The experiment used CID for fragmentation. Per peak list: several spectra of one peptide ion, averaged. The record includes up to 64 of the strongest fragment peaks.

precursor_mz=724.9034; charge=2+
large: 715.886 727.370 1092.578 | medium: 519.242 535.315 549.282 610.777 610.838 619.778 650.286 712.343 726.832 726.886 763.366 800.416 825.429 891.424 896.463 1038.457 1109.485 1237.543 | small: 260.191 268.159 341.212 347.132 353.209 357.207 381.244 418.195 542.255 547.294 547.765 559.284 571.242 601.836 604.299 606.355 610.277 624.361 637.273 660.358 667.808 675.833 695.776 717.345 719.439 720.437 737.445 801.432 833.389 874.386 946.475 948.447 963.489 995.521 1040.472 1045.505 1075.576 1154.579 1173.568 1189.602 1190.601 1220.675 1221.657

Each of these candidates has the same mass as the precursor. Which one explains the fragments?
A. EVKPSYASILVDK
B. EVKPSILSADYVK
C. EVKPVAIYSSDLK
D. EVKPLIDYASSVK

Answer: C (EVKPVAIYSSDLK). Per candidate, the matched b and y ions number 6 for A, 6 for B, 13 for C and 6 for D.

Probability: 99%
Fragment annotation: 260.191 y2, 268.159 PVA internal, 357.207 b3, 381.244 PVAI internal, 535.315 b5-H2O, 549.282 y5, 601.836 y11-H2O++, 606.355 b6-H2O, 610.838 y11++, 624.361 b6, 712.343 y6, 715.886 p-H2O++, 719.439 b7-H2O, 737.445 b7, 825.429 y7, 896.463 y8, 995.521 y9, 1092.578 y10, 1189.602 b11, 1190.601 b11 M+1, 1220.675 y11